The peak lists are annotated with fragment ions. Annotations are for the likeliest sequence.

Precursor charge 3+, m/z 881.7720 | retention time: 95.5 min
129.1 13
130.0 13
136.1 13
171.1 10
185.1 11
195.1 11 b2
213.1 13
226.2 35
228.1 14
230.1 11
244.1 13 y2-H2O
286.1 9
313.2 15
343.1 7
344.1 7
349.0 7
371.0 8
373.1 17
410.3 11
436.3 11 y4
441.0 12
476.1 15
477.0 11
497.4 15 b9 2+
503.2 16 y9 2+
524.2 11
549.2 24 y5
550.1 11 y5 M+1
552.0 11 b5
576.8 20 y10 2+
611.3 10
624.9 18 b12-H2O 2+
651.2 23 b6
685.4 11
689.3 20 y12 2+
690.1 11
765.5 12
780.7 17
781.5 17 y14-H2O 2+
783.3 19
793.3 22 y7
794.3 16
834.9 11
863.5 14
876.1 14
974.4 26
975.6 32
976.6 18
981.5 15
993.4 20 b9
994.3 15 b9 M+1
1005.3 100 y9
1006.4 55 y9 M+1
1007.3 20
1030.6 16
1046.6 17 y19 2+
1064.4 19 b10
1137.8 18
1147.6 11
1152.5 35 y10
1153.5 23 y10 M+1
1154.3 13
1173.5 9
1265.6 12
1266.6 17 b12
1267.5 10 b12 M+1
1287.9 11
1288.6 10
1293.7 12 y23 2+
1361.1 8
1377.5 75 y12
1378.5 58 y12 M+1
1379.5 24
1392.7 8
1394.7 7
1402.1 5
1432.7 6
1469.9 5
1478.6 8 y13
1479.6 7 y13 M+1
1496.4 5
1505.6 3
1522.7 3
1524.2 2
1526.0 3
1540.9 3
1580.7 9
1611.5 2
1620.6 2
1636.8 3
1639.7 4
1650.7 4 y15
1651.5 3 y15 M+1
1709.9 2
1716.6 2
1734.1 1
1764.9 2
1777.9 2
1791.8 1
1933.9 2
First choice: GHNGWVTQIATTPQFPDMILSSSR
Match confidence: 0.99
Elemental formula: C116H179N33O36S
Calculated monoisotopic mass: 2642.2911 Da
Error: +1.2 ppm
Bonds covered: 13 of 23
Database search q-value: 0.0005
Neutral mass: 2642.294 Da

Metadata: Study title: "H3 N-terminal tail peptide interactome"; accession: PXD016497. The sample is from Xenopus laevis. Recorded for this sample: material: egg extract; extract: biotinylated H3.3 N-terminal tail peptide pull-down, streptavidin beads. Proteins were subjected to digestion with trypsin. Instrument: Orbitrap Fusion, HCD. Fragment m/z values are accurate only to about 0.5.